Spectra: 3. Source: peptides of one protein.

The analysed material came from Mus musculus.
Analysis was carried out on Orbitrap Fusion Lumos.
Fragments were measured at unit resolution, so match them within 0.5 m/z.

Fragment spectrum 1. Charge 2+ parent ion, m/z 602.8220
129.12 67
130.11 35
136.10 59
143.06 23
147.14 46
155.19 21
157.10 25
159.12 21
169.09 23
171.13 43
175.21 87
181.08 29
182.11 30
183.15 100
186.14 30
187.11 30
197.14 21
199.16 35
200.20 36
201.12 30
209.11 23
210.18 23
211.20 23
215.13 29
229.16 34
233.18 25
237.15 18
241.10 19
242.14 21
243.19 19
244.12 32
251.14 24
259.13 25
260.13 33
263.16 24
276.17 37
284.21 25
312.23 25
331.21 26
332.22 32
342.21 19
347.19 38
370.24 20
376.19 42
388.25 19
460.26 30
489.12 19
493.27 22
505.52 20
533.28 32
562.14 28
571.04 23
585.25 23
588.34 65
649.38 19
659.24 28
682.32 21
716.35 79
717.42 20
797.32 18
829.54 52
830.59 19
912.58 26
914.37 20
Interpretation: LDM[Oxidation]LQQIATR (confidence 0.99)
Peak identities: [(175.21, "y1"), (716.35, "y6"), (588.34, "y5"), (829.54, "y7"), (376.19, "b3"), (347.19, "y3"), (276.17, "y2"), (229.16, "b2"), (460.26, "y4"), (157.10, "y1-H2O"), (259.13, "y2-NH3"), (717.42, "y6 13C"), (489.12, "b4 or y8++"), (830.59, "y7 13C")]

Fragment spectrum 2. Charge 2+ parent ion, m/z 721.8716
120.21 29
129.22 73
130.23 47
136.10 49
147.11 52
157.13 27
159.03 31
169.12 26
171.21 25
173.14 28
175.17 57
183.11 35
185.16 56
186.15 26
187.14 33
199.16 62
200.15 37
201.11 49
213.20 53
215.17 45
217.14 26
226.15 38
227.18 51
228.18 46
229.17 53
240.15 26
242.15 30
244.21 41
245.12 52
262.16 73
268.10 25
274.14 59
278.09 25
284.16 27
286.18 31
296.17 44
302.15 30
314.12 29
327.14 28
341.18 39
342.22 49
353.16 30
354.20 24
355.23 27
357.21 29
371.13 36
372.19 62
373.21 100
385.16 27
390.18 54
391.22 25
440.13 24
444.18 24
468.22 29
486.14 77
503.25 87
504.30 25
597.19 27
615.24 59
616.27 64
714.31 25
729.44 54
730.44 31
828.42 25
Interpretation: [Gln->pyro-Glu]-QTTGDEVLIIQDK (confidence 0.99)
Peak identities: [(503.25, "y4"), (486.14, "b5"), (262.16, "y2"), (616.27, "y5"), (615.24, "b6"), (185.16, "a2"), (390.18, "y3"), (729.44, "y6"), (213.20, "b2"), (147.11, "y1"), (371.13, "b4"), (286.18, "a3"), (730.44, "y6 13C"), (353.16, "b4-H2O"), (314.12, "b3"), (468.22, "b5-H2O"), (597.19, "b6-H2O"), (714.31, "b7"), (504.30, "y4 13C"), (828.42, "y7")]

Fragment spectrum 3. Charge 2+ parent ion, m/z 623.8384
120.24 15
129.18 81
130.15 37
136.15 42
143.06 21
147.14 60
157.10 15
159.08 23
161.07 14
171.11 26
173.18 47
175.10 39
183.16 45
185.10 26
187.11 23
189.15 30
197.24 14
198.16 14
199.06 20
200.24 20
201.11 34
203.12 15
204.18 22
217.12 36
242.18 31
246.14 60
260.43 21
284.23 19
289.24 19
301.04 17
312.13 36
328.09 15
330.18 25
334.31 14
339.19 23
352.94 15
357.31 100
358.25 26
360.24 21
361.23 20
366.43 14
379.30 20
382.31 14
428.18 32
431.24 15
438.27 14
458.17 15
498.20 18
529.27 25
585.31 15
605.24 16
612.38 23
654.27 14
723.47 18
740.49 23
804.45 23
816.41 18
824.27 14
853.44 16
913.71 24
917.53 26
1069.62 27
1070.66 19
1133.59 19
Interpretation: ISEIQM[Oxidation]TAPLK (confidence 0.99)
Peak identities: [(357.31, "y3"), (129.18, "y1-H2O"), (147.14, "y1"), (173.18, "a2"), (183.16, "b2-H2O"), (312.13, "b3-H2O"), (201.11, "b2"), (428.18, "y4"), (242.18, "y2-H2O"), (917.53, "y8"), (358.25, "y3 13C"), (529.27, "y5"), (330.18, "b3"), (804.45, "y7"), (1133.59, "y10")]

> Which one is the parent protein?
Dystonin (Dst, Q91ZU6).